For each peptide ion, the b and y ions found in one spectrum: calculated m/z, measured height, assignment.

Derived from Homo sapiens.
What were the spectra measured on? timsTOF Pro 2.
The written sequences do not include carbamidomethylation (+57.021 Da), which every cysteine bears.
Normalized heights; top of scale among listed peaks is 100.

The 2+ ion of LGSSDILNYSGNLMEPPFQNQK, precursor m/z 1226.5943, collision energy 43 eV
517.273 : 80 y4
573.288 : 100 b6
761.394 : 11 y6
858.447 : 76 y7
1107.532 : 50 b11
1221.575 : 81 b12
1402.678 : 50 y12
1594.742 : 70 b15

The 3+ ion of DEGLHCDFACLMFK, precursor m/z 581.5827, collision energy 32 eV
294.181 : 100 y2
538.306 : 68 y4
552.241 : 48 b5
827.299 : 34 b7
1031.469 : 79 y8
1045.404 : 71 b9
1191.500 : 60 y9

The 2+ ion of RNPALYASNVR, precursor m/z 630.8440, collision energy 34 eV
271.151 : 100 b2
552.325 : 72 b5
786.426 : 61 b7
893.484 : 27 y8
987.501 : 27 b9
1086.569 : 54 b10
1104.580 : 47 y10

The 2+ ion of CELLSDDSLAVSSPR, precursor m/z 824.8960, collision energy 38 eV
290.081 : 57 b2
359.204 : 55 y3
403.165 : 78 b3
446.236 : 31 y4
516.249 : 57 b4
545.304 : 38 y5
603.281 : 40 b5
616.341 : 100 y6
718.308 : 27 b6
729.425 : 43 y7
816.457 : 10 y8
833.335 : 19 b7
1046.511 : 49 y10
1104.488 : 17 b10
1133.543 : 38 y11
1246.627 : 74 y12
1359.711 : 21 y13

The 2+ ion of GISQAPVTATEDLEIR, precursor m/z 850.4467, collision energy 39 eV
417.246 : 100 y3
825.446 : 27 b9
1047.532 : 72 y9
1243.653 : 15 y11
1314.690 : 63 y12

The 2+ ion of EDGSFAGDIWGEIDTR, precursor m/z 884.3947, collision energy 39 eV
276.167 : 39 y2
391.194 : 35 y3
504.278 : 82 y4
536.199 : 40 b5
607.236 : 27 b6
633.320 : 39 y5
690.342 : 100 y6
779.284 : 84 b8
876.421 : 81 y7
892.368 : 15 b9
989.505 : 7 y8
1078.448 : 13 b10
1104.532 : 33 y9
1135.469 : 41 b11
1161.553 : 51 y10
1232.591 : 47 y11
1379.659 : 33 y12
1466.691 : 17 y13

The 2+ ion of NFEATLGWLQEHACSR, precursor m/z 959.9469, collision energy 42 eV
462.198 : 100 b4
630.278 : 83 y5
676.330 : 65 b6
759.320 : 69 y6
887.379 : 69 y7
1243.564 : 31 y10

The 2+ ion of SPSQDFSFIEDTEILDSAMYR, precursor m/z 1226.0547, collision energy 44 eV
469.223 : 76 y3
540.260 : 100 y4
662.278 : 53 b6
742.319 : 38 y6
749.310 : 55 b7
1009.463 : 78 b9

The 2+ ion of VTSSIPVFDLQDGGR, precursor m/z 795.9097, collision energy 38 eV
289.162 : 46 y3
375.187 : 50 b4
404.189 : 40 y4
488.271 : 40 b5
532.247 : 13 y5
585.324 : 30 b6
645.331 : 64 y6
760.358 : 32 y7
831.461 : 34 b8
907.427 : 39 y8
1006.495 : 12 y9
1103.548 : 100 y10
1390.696 : 10 y13

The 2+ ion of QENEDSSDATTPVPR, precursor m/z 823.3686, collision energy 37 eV
258.108 : 100 b2
272.172 : 76 y2
468.293 : 46 y4
569.341 : 25 y5
670.388 : 97 y6
703.253 : 77 b6
741.425 : 9 y7
790.285 : 60 b7
856.452 : 53 y8
905.312 : 60 b8
943.484 : 53 y9
1077.397 : 20 b10
1145.543 : 26 y11
1274.586 : 33 y12
1374.566 : 34 b13

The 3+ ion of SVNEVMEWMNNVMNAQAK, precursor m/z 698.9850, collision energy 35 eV
218.150 : 31 y2
430.193 : 36 b4
529.262 : 37 b5
531.289 : 100 y5
660.302 : 31 b6
662.329 : 60 y6
761.397 : 12 y7
789.345 : 29 b7
875.440 : 41 y8
1120.524 : 14 y10
1306.603 : 5 y11

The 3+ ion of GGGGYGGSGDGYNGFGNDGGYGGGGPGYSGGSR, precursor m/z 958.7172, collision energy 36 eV
319.172 : 47 y3
376.194 : 66 y4
390.685 : 15 y8^2+
392.156 : 73 b5
447.707 : 66 y10^2+
449.178 : 33 b6
463.226 : 73 y5
476.218 : 38 y11^2+
504.728 : 79 y12^2+
506.199 : 60 b7
586.260 : 100 y13^2+
593.231 : 34 b8
614.771 : 39 y14^2+
626.289 : 51 y6
650.253 : 38 b9
683.311 : 44 y7
700.795 : 38 y16^2+
757.816 : 52 y17^2+
765.280 : 50 b10
780.363 : 63 y8
786.327 : 65 y18^2+
822.301 : 44 b11
837.385 : 70 y9
859.861 : 47 y19^2+
888.372 : 55 y20^2+
894.406 : 59 y10
951.428 : 42 y11
985.365 : 40 b12
1008.449 : 66 y12
1026.925 : 38 y22^2+
1055.436 : 69 y23^2+
1099.408 : 8 b13
1141.460 : 51 y25^2+
1156.429 : 29 b14
1171.513 : 8 y13
1213.487 : 48 y27^2+
1228.534 : 21 y14
1241.998 : 18 y28^2+
1303.497 : 37 b15
1360.519 : 43 b16
1571.647 : 46 y18